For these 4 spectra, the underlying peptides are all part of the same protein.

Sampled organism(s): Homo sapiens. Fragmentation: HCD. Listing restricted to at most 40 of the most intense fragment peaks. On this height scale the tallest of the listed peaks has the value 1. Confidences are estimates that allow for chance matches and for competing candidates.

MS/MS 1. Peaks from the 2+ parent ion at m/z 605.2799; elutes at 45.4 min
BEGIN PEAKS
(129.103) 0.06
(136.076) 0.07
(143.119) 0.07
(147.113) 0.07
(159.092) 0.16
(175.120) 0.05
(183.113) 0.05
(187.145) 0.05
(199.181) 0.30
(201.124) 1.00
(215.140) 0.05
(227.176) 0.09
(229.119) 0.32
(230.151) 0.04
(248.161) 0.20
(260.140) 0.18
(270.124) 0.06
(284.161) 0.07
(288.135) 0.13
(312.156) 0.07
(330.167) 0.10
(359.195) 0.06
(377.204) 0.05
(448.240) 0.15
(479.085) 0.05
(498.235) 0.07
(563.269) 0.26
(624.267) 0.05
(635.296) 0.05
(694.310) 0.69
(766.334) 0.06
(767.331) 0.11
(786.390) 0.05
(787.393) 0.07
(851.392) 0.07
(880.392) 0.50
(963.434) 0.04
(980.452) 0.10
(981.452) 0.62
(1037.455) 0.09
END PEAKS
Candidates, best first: {"DLTWMDAETK": "99%"}
Fragment assignments:
129.103,y1-H2O
147.113,y1
159.092,immonium W
187.145,int LT-CO
201.124,a2
215.140,int LT
229.119,b2
230.151,y2-H2O
248.161,y2
260.140,int TW-CO
270.124,int TW-H2O
288.135,int TW
312.156,b3-H2O
330.167,b3
359.195,y3-H2O
377.204,y3
448.240,y4
498.235,b4-H2O
563.269,y5
694.310,y6
880.392,y7
963.434,y8-H2O

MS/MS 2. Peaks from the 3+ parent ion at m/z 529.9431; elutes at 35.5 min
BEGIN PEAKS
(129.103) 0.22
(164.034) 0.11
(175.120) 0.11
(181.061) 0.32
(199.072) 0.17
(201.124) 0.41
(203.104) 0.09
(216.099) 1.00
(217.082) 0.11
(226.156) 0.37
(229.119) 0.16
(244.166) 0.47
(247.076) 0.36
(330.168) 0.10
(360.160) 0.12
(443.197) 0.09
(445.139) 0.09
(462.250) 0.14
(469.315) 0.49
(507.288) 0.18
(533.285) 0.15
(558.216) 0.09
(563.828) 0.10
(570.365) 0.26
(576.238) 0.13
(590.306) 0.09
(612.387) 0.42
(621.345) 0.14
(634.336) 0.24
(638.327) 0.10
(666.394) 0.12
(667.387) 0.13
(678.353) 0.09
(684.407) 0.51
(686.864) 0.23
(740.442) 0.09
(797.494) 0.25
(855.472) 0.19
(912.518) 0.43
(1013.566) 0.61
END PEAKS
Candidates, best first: {"SQMDITDINTPKPK": "99%"}
Fragment assignments:
129.103,y1-H2O
199.072,b2-NH3
201.124,int DI-CO
216.099,b2
217.082,int TD
226.156,y2-H2O
229.119,int DI
244.166,y2
247.076,int MD
330.168,int DIT
360.160,int MDI
445.139,b4-NH3
469.315,y4
507.288,y9²⁺
563.828,y10²⁺
570.365,y5
621.345,y11²⁺
666.394,y6-H2O
667.387,y6-NH3
678.353,y12-NH3²⁺
684.407,y6
686.864,y12²⁺
797.494,y7
912.518,y8
1013.566,y9

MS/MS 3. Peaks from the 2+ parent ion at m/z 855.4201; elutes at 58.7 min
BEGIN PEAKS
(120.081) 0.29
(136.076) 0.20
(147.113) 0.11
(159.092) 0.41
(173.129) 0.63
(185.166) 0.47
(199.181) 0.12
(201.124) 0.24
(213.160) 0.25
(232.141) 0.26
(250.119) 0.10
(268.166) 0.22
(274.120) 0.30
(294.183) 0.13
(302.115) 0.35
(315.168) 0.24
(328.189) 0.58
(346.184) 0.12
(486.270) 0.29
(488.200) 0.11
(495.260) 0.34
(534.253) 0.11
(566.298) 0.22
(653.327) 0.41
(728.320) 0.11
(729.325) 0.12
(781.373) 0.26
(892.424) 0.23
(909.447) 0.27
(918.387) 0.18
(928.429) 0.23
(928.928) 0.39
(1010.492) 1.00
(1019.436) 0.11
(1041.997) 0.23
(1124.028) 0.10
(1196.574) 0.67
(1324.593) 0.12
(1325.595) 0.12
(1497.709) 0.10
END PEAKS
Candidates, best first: {"LVDWWTQQSASNFK": "99%"}
Fragment assignments:
120.081,immonium F
147.113,y1
159.092,immonium W
185.166,a2
213.160,b2
274.120,int DW-CO
294.183,y2
302.115,int DW
328.189,b3
495.260,y4
566.298,y5
653.327,y6
892.424,y8-NH3
909.447,y8
1010.492,y9
1196.574,y10

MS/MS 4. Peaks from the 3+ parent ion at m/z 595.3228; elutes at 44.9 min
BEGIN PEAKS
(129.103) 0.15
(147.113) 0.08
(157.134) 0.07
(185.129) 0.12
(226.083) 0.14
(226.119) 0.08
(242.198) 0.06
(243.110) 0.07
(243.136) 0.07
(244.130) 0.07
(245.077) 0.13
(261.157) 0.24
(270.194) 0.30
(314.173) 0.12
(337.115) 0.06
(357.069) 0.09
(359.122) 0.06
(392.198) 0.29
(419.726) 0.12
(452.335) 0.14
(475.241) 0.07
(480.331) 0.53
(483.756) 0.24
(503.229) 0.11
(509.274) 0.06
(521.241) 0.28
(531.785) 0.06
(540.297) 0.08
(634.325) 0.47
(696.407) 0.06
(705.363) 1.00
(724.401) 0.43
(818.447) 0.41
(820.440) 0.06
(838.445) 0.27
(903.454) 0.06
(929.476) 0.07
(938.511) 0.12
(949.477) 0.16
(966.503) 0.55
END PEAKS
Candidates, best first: {"RLPIDENQLALEMNK": "99%"}
Fragment assignments:
129.103,y1-H2O
147.113,y1
157.134,int LA-CO
185.129,int LA
242.198,a2
243.110,int NQ
243.136,int LE
244.130,y2-NH3
245.077,int DE
261.157,y2
270.194,b2
314.173,int ALE
359.122,int DEN
392.198,y3
419.726,b7²⁺
452.335,a4
475.241,b8-NH3²⁺
480.331,b4
483.756,b8²⁺
503.229,y4-H2O
521.241,y4
531.785,b9-NH3²⁺
540.297,b9²⁺
634.325,y5
696.407,a6
705.363,y6
724.401,b6
818.447,y7
820.440,b7-H2O
838.445,b7
929.476,y8-NH3
938.511,a8
949.477,b8-NH3
966.503,b8

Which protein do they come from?
Neprilysin (MME, P08473).

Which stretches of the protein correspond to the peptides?
SQMDITDINTPKPK (6-19), RLPIDENQLALEMNK (261-275), DLTWMDAETK (457-466), LVDWWTQQSASNFK (603-616).

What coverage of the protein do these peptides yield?
The coverage comes to 53 of 750 residues, or 7%.